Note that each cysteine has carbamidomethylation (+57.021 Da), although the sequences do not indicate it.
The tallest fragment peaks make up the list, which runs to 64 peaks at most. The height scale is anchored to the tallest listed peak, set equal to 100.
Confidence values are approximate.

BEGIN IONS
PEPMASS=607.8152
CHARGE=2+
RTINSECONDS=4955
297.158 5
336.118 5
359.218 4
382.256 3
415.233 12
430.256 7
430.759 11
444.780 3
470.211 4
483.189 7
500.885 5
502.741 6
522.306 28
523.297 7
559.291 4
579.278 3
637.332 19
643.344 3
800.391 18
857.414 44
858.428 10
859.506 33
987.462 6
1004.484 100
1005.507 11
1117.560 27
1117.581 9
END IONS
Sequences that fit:
#1 PLFGYDFLSR 0.99
Elemental formula: C59H83N13O15 | Mass error: +2.2 ppm | Share of listed intensity explained: 70% | Bond coverage: 6 of 9 | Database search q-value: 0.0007 | Measured neutral mass: 1213.616 Da
Peak annotations:
y4 522.306
y5 637.332
y6 800.391
y7 857.414
y8 1004.484
y8^2+ 502.741
y9 1117.560
y9^2+ 559.291
b4 415.233
y8-NH3 987.462
internal GYD 336.118
internal FGYD 483.189

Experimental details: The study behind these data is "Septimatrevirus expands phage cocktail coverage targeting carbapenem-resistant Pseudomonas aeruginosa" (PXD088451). The proteins had been digested by trypsin. Note that the instrument was timsTOF HT.